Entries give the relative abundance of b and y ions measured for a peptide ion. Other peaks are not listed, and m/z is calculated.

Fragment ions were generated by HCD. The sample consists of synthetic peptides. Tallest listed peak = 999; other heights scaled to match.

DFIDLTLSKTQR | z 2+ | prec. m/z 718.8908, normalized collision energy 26
175.119 83 y1
263.103 666 b2
376.187 250 b3
404.225 166 y3
473.788 333 y8++
491.214 500 b4
531.301 333 y9++
532.320 166 y4
587.843 666 y10++
604.298 166 b5
619.352 583 y5
661.377 333 y11++
705.345 166 b6
732.436 583 y6
833.484 999 y7
946.568 416 y8
1061.595 833 y9
1174.679 166 y10

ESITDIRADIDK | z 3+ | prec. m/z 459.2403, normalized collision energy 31
147.113 300 y1
217.082 50 b2
262.140 120 y2
330.166 20 b3
359.198 40 y6++
375.224 120 y3
415.740 759 y7++
473.254 380 y8++
523.777 999 y9++
561.288 30 y5
580.320 180 y10++
623.836 70 y11++
830.473 20 y7
945.500 20 y8
1046.548 20 y9

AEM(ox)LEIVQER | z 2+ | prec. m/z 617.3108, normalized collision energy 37
175.119 410 y1
201.087 420 b2
304.162 140 y2
348.122 460 b3
432.220 360 y3
461.206 60 b4
531.289 729 y4
590.249 40 b5
644.373 939 y5
773.415 999 y6
886.499 719 y7
1033.535 50 y8

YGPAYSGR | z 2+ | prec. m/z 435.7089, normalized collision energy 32
175.119 60 y1
221.092 110 b2
232.140 50 y2
318.145 40 b3
319.172 270 y3
325.666 999 y6++
354.177 80 y7++
389.182 20 b4
482.236 869 y4
553.273 889 y5
650.326 420 y6
707.347 529 y7

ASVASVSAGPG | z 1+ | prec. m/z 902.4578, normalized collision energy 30
159.076 102 b2
173.092 958 y2
230.114 999 y3
258.145 734 b3
301.151 245 y4
329.182 673 b4
388.183 591 y5
416.214 673 b5
487.251 265 y6
515.282 326 b6
574.283 184 y7
602.314 265 b7
645.320 61 y8
673.352 102 b8
730.373 224 b9

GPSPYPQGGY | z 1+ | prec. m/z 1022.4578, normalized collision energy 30
239.103 10 y2
242.114 30 b3
339.166 30 b4
424.183 60 y4
502.230 60 b5
521.235 999 y5
684.299 40 y6
727.341 40 b7
781.352 230 y7
841.384 20 b9
868.384 20 y8

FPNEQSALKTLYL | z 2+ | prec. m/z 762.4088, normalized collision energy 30
132.102 80 y1
245.128 280 b2
295.165 999 y2
359.171 150 b3
408.249 30 y3
488.214 270 b4
508.264 30 b9++
558.788 380 b10++
615.330 260 b11++
616.273 220 b5
637.392 300 y5
688.875 440 y12++
696.862 110 b12++
703.305 110 b6
750.476 100 y6
774.342 180 b7
821.513 60 y7
887.426 420 b8
908.545 160 y8
1015.521 210 b9
1036.604 60 y9
1116.568 130 b10
1165.646 70 y10
1229.652 190 b11
1279.689 150 y11

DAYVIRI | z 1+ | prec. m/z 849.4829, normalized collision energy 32
187.071 40 b2
288.203 100 y2
350.135 939 b3
401.287 60 y3
449.203 569 b4
500.355 30 y4
562.287 70 b5
663.419 30 y5
718.388 180 b6
734.456 999 y6

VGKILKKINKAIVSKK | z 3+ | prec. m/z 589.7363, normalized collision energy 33
147.113 999 y1
157.097 80 b2
275.208 260 y2
285.192 240 b3
362.240 230 y3
387.266 100 y7++
398.276 500 b4
461.308 170 y4
500.829 100 y9++
511.360 150 b5
561.890 180 b10++
564.877 220 y10++
574.392 260 y5
597.408 280 b11++
628.924 300 y11++
645.429 450 y6
653.950 130 b12++
685.466 639 y12++
703.484 210 b13++
742.008 839 y13++
747.000 180 b14++
773.524 140 y7
806.056 200 y14++
811.048 230 b15++
834.567 310 y15++
887.567 120 y8
1000.651 170 y9
1128.746 150 y10